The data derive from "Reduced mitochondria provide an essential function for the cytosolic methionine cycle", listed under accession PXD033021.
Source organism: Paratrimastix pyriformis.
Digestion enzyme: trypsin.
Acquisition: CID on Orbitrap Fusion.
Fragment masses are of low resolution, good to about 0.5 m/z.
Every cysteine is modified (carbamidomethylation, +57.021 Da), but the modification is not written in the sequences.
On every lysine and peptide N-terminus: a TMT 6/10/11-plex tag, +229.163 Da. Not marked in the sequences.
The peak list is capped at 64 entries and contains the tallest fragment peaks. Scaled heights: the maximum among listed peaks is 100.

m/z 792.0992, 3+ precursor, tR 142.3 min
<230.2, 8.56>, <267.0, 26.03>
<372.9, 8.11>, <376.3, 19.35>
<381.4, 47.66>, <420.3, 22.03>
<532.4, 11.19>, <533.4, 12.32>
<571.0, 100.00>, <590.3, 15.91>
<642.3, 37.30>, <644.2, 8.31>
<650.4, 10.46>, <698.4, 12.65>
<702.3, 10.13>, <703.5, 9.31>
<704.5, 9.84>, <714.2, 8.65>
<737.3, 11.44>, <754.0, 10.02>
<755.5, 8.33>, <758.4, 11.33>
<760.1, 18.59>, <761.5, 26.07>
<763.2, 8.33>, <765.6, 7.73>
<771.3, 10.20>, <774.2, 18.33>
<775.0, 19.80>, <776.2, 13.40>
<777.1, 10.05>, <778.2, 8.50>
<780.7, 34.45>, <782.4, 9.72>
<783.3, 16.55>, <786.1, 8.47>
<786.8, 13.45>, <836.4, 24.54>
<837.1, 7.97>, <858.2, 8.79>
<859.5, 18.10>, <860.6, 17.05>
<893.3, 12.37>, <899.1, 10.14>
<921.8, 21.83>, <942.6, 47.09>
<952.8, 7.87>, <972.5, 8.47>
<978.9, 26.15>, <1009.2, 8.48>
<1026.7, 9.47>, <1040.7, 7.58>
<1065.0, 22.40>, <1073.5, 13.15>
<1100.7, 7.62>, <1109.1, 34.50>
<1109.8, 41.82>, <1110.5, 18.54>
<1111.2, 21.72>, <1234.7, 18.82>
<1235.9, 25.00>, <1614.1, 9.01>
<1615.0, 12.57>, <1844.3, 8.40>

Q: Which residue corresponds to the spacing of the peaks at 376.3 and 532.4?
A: The difference is 156.1, which corresponds to arginine (R), residue mass 156.1.

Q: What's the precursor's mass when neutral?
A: Take the m/z, subtract 1.00728, multiply what remains by 3, and you get 2373.276 Da.

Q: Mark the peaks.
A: 376.3 [y1], 381.4 [y4²⁺], 420.3 [b1], 532.4 [y2], 533.4 [b2], 571.0 [y7²⁺], 590.3 [b3], 702.3 [y9²⁺], 758.4 [y10²⁺], 761.5 [y4], 786.1 [p-H2O³⁺], 836.4 [y12²⁺], 859.5 [b6 or y5-NH3], 893.3 [y13²⁺], 921.8 [y14²⁺ or b14²⁺], 972.5 [b7], 1234.7 [b9], 1615.0 [y11]

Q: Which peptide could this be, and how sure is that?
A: {"W(+3.99)LGLGVIFDTYDNDRK": 0.90}

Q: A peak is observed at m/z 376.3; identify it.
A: The signal at m/z 376.3 corresponds to y1, namely the last residue (K), charge 1+.